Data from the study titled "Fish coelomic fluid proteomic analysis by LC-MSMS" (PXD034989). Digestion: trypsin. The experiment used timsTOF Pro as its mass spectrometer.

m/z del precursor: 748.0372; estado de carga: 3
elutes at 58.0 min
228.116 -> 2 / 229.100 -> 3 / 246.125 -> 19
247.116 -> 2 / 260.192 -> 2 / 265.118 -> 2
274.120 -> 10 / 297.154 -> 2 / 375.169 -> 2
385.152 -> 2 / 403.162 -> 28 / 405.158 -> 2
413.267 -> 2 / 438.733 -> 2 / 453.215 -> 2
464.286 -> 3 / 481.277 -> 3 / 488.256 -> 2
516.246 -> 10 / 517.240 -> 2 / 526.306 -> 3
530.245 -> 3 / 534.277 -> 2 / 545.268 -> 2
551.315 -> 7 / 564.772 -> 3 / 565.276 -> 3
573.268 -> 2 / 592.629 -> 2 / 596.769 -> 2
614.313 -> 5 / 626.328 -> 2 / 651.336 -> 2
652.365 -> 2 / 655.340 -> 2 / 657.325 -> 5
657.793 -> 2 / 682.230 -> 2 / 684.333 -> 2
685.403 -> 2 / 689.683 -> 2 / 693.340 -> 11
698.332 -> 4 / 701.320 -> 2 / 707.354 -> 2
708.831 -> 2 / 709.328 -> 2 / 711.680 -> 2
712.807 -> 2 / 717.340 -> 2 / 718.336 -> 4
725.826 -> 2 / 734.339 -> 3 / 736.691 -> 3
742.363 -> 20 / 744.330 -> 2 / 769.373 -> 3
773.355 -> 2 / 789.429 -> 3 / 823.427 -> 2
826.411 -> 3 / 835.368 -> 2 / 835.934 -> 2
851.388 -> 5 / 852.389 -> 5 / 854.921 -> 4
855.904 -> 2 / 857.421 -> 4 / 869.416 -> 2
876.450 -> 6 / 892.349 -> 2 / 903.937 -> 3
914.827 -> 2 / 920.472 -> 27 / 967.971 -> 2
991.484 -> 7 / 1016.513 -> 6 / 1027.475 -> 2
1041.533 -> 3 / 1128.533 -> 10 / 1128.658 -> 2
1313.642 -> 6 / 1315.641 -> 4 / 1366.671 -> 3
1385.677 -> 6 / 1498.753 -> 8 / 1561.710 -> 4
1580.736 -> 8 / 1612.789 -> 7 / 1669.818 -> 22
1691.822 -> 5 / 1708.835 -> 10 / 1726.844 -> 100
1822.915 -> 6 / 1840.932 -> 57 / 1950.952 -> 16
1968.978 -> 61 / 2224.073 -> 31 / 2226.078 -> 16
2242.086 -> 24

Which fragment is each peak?
246.125 a2
260.192 y2
274.120 b2
375.169 a3
385.152 b3-H2O
403.162 b3
438.733 y8²⁺
464.286 y4
516.246 b4
551.315 y5
564.772 y10²⁺
565.276 y10²⁺ 13C
573.268 b5
614.313 y11²⁺
652.365 y6
684.333 y13-H2O²⁺
693.340 y13²⁺
718.336 b14-H2O²⁺
742.363 p-NH3³⁺
744.330 b7
789.429 y7
826.411 y16-H2O²⁺
854.921 y17-H2O²⁺
857.421 b8
876.450 y8
920.472 y18²⁺
991.484 y9
1041.533 y20²⁺
1128.533 y10
1385.677 y13
1498.753 y14
1612.789 y15
1669.818 y16
1708.835 y17-H2O
1726.844 y17
1822.915 y18-NH3
1950.952 y19-H2O
1968.978 y19
2242.086 p

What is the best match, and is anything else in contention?
C(cam)LELGGNLASVHDSHTSGFLK
Confidence in the match: almost certain